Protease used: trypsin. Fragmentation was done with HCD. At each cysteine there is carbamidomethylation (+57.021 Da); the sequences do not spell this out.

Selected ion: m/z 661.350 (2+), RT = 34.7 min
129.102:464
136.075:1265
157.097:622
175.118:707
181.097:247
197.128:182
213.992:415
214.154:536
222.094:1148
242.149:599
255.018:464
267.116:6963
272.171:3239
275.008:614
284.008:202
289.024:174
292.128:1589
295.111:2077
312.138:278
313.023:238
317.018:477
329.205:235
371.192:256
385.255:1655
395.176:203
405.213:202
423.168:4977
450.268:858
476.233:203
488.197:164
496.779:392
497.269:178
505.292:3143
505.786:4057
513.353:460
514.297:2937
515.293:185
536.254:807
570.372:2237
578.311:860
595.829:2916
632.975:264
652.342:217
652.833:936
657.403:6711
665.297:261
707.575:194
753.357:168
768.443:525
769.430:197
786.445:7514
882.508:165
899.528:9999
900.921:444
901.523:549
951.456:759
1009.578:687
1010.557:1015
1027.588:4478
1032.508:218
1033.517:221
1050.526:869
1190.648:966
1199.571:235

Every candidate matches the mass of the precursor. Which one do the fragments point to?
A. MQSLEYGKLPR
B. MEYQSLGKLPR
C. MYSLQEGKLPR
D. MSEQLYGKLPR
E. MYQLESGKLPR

Answer: E, MYQLESGKLPR. Tally of matched b and y ions: 8 for A, 8 for B, 11 for C, 8 for D and 19 for E.

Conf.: very strong, 99%
Peaks accounted for:
y1 175.118
y2 272.171
y3 385.255
y4 513.353
y5 570.372
y6 657.403
y6^2 329.205
y7 786.445
y8 899.528
y8^2 450.268
y9 1027.588
y9^2 514.297
y10 1190.648
y10^2 595.829
b2 295.111
b3 423.168
b4 536.254
b5 665.297
b9 1050.526
y8-17 882.508
y9-18 1009.578
y9-17 1010.557
y9-18^2 505.292
y9-17^2 505.786
b9-18 1032.508
a2 267.116
a3 395.176
precursor-18^2 652.342
precursor-17^2 652.833
int QL-28 214.154
int QL 242.149
int YQ 292.128
int QLE 371.192
int YQL 405.213
imm Y 136.075
b9-18+i 1033.517